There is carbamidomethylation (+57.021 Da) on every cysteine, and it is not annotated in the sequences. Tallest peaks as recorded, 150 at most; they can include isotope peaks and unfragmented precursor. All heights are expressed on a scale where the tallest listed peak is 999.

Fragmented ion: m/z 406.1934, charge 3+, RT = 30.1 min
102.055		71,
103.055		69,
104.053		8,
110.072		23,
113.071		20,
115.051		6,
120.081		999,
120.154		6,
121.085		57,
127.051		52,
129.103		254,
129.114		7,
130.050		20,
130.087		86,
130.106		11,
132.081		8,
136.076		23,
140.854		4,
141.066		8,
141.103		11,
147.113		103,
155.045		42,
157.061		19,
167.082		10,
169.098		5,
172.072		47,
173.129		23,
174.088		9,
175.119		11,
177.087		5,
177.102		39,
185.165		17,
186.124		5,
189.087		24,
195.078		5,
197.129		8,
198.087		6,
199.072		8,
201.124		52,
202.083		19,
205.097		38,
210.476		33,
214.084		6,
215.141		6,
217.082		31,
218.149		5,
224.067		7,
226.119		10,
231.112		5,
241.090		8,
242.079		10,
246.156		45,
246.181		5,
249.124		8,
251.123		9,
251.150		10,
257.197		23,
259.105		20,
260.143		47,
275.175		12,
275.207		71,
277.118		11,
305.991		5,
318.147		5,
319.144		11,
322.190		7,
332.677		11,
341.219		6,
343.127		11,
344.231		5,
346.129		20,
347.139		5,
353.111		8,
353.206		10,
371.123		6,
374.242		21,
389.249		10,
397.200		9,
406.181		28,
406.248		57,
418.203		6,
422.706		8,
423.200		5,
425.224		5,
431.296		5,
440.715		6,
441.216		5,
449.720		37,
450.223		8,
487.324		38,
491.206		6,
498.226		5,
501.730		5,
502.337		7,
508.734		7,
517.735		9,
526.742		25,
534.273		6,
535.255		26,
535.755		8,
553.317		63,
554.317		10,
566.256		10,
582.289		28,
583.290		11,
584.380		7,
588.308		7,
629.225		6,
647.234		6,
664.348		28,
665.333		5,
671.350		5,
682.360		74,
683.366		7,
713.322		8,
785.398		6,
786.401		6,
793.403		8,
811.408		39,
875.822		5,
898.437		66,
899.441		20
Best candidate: FGNSEEFMKK (99%)
Molecular formula: C54H81N13O17S
Monoisotopic mass: 1215.5594 Da
Precursor error: -0.9 ppm
Explained intensity: 70%
From protein: Dipicolinate synthase subunit B (spoVFB, Q184F7)
Organism: Clostridioides difficile
Precursor neutral mass: 1215.558 Da
Order taken from the database: F7-M8
Fragment assignments:
E immonium: 102.055
M immonium: 104.053
F immonium: 120.081
F immonium iso1: 121.085
y1-H2O: 129.103
y1-NH3: 130.087
y1: 147.113
internal GN: 172.072
internal NS-CO: 174.088
a2: 177.102
internal SE-CO: 189.087
internal SE-H2O: 199.072
internal NS: 202.083
b2: 205.097
internal SE: 217.082
internal EF-CO: 249.124
y2-H2O: 257.197
internal GNS: 259.105
internal MK: 260.143
y2: 275.207
internal EF: 277.118
b3: 319.144
y5-H2O++: 332.677
y6-H2O++: 397.200
y7-H2O++: 440.715
y7-H2O++ iso1: 441.216
y7++: 449.720
y7++ iso1: 450.223
y8-NH3++: 498.226
y9-NH3++: 526.742
y9++: 535.255
y9++ iso1: 535.755
y4: 553.317
y4 iso1: 554.317
b6-NH3: 647.234
y5-H2O: 664.348
y5-NH3: 665.333
y5: 682.360
y5 iso1: 683.366
y6-H2O: 793.403
y6: 811.408
y7: 898.437
y7 iso1: 899.441

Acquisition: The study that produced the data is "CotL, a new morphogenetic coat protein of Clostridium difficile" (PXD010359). In terms of species, the sample is from Clostridioides difficile 630. The sample: strain: 630; material: spores; extract: total spore proteins, urea 8 M. The peptides come from proteins digested with trypsin. MS instrument: Q Exactive HF | fragmentation: HCD.